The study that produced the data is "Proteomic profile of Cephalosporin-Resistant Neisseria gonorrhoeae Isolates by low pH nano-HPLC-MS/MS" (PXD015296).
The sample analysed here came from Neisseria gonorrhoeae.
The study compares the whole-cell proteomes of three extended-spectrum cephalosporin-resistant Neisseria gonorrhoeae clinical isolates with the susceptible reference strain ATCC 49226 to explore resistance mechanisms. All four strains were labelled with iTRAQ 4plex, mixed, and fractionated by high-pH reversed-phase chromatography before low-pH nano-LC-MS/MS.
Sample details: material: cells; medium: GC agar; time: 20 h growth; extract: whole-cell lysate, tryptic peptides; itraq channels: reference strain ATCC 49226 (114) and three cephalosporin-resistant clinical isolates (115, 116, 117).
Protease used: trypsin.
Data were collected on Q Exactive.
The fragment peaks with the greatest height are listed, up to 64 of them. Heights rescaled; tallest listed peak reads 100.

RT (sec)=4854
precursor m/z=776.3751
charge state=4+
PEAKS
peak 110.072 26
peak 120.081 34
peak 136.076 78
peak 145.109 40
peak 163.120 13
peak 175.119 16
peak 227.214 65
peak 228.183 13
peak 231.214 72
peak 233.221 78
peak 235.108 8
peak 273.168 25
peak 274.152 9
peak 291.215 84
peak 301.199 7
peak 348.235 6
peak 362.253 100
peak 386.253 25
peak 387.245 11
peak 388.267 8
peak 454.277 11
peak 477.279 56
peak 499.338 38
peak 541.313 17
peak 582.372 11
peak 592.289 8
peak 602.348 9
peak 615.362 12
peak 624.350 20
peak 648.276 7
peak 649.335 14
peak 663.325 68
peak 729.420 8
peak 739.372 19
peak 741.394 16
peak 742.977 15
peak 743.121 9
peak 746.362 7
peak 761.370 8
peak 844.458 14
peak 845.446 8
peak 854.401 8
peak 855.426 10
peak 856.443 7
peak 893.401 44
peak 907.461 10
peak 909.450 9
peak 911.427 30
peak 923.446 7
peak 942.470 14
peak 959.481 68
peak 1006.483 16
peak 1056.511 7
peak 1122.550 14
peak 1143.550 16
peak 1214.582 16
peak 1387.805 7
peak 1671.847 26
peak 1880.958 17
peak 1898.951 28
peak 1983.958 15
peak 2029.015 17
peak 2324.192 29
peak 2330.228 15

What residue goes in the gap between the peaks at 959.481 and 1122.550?
The observed gap, 163.069, agrees with the residue mass of tyrosine (Y), 163.063.

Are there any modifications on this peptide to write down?
Modified: yes (an iTRAQ 4-plex tag on the N-terminus, an iTRAQ 4-plex tag on K11 and an iTRAQ 4-plex tag on K22).

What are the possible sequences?
[+144.1021]-QLLTEDDYYNK[+144.1021]LDEYGDDFDAK[+144.1021]
Confidence: firm, 99%

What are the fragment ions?
  120.081 imm. F
  136.076 imm. Y
  145.109 tag ion
  273.168 b1
  291.215 y1
  362.253 y2
  386.253 b2
  387.245 int(NK[+144.1021])
  477.279 y3
  499.338 b3
  582.372 b4-H2O
  615.362 int(NK[+144.1021]LD)
  624.350 y4
  729.420 b5
  739.372 y5
  844.458 b6
  854.401 y6
  893.401 y7-H2O
  909.450 y13²⁺
  911.427 y7
  942.470 b7-NH3
  959.481 b7
  1006.483 b14-NH3²⁺
  1122.550 b8
  1671.847 b11
  2029.015 b14